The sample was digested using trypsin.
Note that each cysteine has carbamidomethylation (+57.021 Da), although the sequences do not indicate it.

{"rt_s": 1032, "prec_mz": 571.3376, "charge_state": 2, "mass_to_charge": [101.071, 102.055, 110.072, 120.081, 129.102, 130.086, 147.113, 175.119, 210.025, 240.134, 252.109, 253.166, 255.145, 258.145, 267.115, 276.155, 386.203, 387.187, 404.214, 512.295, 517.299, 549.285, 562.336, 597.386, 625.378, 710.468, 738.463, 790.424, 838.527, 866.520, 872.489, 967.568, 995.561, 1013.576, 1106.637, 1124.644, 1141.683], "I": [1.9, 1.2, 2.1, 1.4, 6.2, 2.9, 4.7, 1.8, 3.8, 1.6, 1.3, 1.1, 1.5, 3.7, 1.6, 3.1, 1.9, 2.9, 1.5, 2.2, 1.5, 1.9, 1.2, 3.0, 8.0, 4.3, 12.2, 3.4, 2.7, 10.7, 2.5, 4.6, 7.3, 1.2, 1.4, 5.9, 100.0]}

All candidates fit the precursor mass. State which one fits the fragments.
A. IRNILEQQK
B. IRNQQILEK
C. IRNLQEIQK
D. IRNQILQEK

IRNQILQEK, labeled D.

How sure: secure
Annotated peaks:
b6: 738.463
b7: 866.520
b5: 625.378
b8: 995.561
y1-H2O: 129.102
y1: 147.113
a8: 967.568
a6: 710.468
y2-H2O: 258.145
y2: 276.155
a5: 597.386
y1-NH3: 130.086
y3-NH3: 387.187
a7: 838.527
y7: 872.489
b4: 512.295
y3-H2O: 386.203
imm. Q: 101.071
y3: 404.214
y4: 517.299
imm. E: 102.055
precursor-H2O++: 562.336
b2-NH3: 253.166